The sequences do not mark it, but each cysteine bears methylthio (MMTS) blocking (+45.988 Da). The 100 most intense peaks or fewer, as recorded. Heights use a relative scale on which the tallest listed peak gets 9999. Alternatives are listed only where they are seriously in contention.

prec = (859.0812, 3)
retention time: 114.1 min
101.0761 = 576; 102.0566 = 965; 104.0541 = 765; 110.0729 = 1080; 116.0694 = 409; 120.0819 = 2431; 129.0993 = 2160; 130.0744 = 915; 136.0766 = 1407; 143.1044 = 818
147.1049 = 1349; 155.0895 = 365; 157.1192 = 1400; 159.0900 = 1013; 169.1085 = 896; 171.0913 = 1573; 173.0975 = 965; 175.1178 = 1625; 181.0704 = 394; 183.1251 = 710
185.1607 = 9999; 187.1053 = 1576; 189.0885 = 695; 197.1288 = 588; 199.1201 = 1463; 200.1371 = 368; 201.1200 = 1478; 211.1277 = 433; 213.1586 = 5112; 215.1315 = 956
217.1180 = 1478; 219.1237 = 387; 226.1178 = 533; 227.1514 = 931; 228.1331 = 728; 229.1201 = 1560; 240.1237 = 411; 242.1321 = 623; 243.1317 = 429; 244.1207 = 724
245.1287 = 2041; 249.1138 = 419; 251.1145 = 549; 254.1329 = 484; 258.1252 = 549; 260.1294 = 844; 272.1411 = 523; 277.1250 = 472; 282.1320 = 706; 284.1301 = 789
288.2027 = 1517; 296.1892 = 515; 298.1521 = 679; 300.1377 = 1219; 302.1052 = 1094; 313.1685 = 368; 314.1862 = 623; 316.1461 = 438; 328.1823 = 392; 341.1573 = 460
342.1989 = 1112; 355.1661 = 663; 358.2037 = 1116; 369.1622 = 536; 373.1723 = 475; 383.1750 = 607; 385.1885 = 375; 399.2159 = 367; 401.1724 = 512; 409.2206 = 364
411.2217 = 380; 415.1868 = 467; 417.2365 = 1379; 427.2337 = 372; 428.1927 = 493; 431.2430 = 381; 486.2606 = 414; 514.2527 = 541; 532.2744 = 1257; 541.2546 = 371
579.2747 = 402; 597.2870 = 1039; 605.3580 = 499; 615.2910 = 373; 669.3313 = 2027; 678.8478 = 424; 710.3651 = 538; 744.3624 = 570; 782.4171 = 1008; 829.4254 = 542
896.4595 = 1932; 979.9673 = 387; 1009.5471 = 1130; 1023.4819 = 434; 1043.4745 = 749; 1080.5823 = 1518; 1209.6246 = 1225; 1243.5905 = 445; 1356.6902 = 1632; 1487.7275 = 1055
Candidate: IVESTSGDEGLMFEALNLHDELR - secure, 99%
Mods: none | Formula: C110H175N29O40S | Calculated monoisotopic mass: 2574.2272 Da | Matched intensity: 32% | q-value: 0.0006 | Protein: VHS domain-containing protein (LOC102598068, M1ANH9) | Stretches of unproven order: I1-V2, S4-T5, G7-E9, G10-L11, D20-E21
Peak identities:
b2 213.16
F immonium 120.08
y5 669.33
y7 896.46
y11 1356.69
y1 175.12
y9 1080.58
y2 288.20
y4 532.27
y10 1209.62
y8 1009.55
b3 342.20
H immonium 110.07
y12 1487.73
y6 782.42
E immonium 102.06
M immonium 104.05
y12++ 744.36
y4-NH3++ 258.13
y14++ 829.43
y18++ 1023.48
y11++ 678.85
y17++ 979.97
b4-H2O 411.22

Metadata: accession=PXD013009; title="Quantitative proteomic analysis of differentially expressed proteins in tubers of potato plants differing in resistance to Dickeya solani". Species: Solanum tuberosum. The sample: material: tuber tissue. The enzyme used for digestion was trypsin. Measured on Q Exactive.